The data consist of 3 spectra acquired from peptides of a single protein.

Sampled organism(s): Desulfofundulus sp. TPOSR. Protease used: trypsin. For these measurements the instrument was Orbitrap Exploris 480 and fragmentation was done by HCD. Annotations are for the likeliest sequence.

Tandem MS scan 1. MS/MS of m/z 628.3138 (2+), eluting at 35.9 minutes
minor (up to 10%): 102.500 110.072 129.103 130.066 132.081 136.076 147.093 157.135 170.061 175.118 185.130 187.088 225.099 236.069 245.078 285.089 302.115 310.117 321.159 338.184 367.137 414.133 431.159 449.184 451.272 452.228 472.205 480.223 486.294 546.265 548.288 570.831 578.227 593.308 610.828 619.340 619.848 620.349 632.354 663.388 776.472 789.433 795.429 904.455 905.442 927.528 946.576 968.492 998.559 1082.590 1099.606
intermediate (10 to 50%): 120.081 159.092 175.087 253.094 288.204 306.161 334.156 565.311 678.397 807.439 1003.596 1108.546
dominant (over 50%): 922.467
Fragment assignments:
175.12 y1 +R
338.18 y2 +Y
451.27 y3 +I
565.31 y4 +N
678.40 y5 +I
807.44 y6 +E
922.47 y7 +D
1108.55 y8 +W
334.16 b2 +FW
449.18 b3 +D
578.23 b4 +E
321.16 y2-NH3
548.29 y4-NH3
789.43 y6-H2O
904.46 y7-H2O
905.44 y7-NH3
546.27 y8-NH3^2
306.16 a2
245.08 internal-DE
302.12 internal-WD
431.16 internal-WDE
472.21 internal-DEIN
120.08 Imm-F
136.08 Imm-Y
159.09 Imm-W
Possible peptides:
- FWDEINIYR [99%]
Further peaks fit a co-eluting peptide: DHGGLIFIDLR/2 at m/z 628.35, with b2 253.09, y2 288.20, b3 310.12, b4 367.14, b5 480.22, b6 593.31, y5 663.39, y6 776.47, y8 946.58, b9 968.49, y9 1003.60

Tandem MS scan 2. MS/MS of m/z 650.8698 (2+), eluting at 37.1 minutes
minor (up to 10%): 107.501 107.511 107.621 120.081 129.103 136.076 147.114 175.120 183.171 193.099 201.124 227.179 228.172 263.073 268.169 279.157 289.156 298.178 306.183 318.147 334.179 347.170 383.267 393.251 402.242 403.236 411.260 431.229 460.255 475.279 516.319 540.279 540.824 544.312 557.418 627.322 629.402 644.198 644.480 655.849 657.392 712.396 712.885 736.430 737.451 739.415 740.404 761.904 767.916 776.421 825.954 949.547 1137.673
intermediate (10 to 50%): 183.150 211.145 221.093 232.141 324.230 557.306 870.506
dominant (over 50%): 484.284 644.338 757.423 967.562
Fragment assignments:
175.12 y1 +R
232.14 y2 +G
347.17 y3 +D
460.26 y4 +I
557.31 y5 +P
644.34 y6 +S
757.42 y7 +L
870.51 y8 +I
967.56 y9 +P
484.28 y9^2
540.82 y10^2 +L
1137.67 y11 +G
221.09 b2 +YG
334.18 b3 +L
431.23 b4 +P
544.31 b5 +I
657.39 b6 +L
540.28 y5-NH3
627.32 y6-NH3
739.42 y7-H2O
740.40 y7-NH3
949.55 y9-H2O
475.28 y9-H2O^2
193.10 a2
306.18 a3
403.24 a4
516.32 a5
629.40 a6
183.15 internal-LP-CO
201.12 internal-LS
211.15 internal-LP
268.17 internal-GLP
298.18 internal-LSP
324.23 internal-LPI
411.26 internal-PILS
136.08 Imm-Y
Possible peptides:
- YGLPILSPIDGR [99%]

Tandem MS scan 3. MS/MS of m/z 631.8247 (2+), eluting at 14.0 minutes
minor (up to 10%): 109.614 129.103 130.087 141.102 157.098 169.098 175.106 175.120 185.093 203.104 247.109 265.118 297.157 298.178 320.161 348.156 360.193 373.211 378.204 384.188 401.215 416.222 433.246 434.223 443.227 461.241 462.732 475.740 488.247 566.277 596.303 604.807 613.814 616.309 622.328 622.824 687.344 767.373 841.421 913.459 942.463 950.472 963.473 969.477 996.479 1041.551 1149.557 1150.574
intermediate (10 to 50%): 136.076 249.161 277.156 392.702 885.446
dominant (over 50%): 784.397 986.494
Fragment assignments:
175.12 y1 +R
401.22 y3 +PE
488.25 y4 +S
616.31 y5 +Q
687.34 y6 +A
784.40 y7 +P
392.70 y7^2
885.45 y8 +T
443.23 y8^2
986.49 y9 +T
1149.56 y10 +Y
277.16 b2 +LY
378.20 b3 +T
384.19 y3-NH3
767.37 y7-NH3
434.22 y8-H2O^2
566.28 y10-H2O^2
360.19 b3-H2O
461.24 b4-H2O
942.46 b9-NH3
249.16 a2
622.82 p-H2O^2
141.10 internal-PA-CO
157.10 internal-SP-CO
169.10 internal-PA
185.09 internal-SP
203.10 internal-TT
247.11 internal-YT-H2O
265.12 internal-YT
297.16 internal-PAQ
136.08 Imm-Y
Possible peptides:
- LYTTPAQSPER [99%]

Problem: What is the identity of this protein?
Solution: Isoleucine--tRNA ligase (ileS, A0A1M6CHS0, Desulfofundulus thermosubterraneus).

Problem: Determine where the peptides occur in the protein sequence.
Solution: FWDEINIYR (30-38), YGLPILSPIDGR (340-351), LYTTPAQSPER (730-740).

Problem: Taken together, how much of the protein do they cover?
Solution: Out of 931 residues, 32; that is 3%.